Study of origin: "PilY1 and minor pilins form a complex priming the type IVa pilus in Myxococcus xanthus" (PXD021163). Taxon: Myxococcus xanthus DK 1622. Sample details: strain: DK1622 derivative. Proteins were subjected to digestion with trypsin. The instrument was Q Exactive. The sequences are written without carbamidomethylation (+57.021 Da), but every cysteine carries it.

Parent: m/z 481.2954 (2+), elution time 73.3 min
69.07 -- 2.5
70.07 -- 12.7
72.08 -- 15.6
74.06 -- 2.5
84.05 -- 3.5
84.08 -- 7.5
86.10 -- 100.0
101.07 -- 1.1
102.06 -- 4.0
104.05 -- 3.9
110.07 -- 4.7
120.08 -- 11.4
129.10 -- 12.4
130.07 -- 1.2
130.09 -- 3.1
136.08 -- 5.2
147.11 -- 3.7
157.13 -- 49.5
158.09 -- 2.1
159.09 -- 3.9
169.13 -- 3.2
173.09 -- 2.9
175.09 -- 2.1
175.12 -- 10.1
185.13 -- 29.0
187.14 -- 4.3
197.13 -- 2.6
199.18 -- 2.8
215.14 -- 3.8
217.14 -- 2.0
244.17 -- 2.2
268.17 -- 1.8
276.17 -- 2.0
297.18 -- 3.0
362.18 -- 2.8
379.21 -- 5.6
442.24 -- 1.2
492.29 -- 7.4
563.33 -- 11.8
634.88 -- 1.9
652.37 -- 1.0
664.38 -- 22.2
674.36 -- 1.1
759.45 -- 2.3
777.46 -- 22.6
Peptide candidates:
  AILTALGFR [secure, 99%]
PTMs: none; Calculated mass: 960.5757 Da; Cleavages seen: 6 of 8; From protein: Metallo-beta-lactamase domain-containing protein (MXAN_5174, Q1D1Z6); Taxon: Myxococcus xanthus; Observed mass: 960.576 Da; Stretches of unproven order: A1-I2, G7-F8
Peaks accounted for: imm(T) = 74.06 | imm(L/I) = 86.10 | imm(F) = 120.08 | a2 = 157.13 | y1-NH3 = 158.09 | TA internal = 173.09 | y1 = 175.12 | b2 = 185.13 | LT-CO internal = 187.14 | LT-H2O internal = 197.13 | LT internal = 215.14 | y3-NH3 = 362.18 | y3 = 379.21 | y4 = 492.29 | y5 = 563.33 | y6 = 664.38 | y7-H2O = 759.45 | y7 = 777.46